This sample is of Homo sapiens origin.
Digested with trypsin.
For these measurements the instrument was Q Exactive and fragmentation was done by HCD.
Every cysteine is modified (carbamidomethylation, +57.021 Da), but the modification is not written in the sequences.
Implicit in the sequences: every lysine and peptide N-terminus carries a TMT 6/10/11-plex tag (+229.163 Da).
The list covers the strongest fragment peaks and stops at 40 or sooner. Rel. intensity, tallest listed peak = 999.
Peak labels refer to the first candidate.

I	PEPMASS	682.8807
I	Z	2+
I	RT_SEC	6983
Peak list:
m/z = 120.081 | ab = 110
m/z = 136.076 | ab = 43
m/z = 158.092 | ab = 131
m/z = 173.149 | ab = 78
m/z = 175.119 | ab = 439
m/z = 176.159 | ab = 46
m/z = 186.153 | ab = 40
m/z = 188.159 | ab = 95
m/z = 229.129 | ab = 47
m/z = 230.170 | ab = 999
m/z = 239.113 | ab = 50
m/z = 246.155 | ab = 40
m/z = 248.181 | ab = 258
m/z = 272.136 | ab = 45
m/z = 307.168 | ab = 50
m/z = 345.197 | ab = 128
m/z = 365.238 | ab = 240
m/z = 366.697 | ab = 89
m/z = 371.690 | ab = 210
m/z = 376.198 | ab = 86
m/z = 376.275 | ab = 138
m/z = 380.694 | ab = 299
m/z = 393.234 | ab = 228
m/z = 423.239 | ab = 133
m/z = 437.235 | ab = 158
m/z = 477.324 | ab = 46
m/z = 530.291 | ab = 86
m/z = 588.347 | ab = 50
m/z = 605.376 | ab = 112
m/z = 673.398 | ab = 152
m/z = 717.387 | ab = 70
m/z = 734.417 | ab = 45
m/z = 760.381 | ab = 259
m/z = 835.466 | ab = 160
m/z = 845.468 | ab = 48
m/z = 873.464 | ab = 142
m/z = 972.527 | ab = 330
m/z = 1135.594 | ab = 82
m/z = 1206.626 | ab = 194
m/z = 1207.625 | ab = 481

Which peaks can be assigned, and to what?
175.12 y1 +R
246.16 y2 +A
605.38 y5 +IVF
734.42 y6 +E
835.47 y7 +T
393.23 b1 +Y
530.29 b2 +H
760.38 b4 +TE
380.69 b4^2
873.46 b5 +I
437.24 b5^2
972.53 b6 +V
158.09 y1-NH3
229.13 y2-NH3
376.20 y3-NH3
588.35 y5-NH3
717.39 y6-NH3
371.69 b4-H2O^2
365.24 a1
845.47 a5
239.11 internal-HT
120.08 imm F
136.08 imm Y
230.17 whole tag

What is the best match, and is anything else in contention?
YHTEIVFAR
How sure: 0.99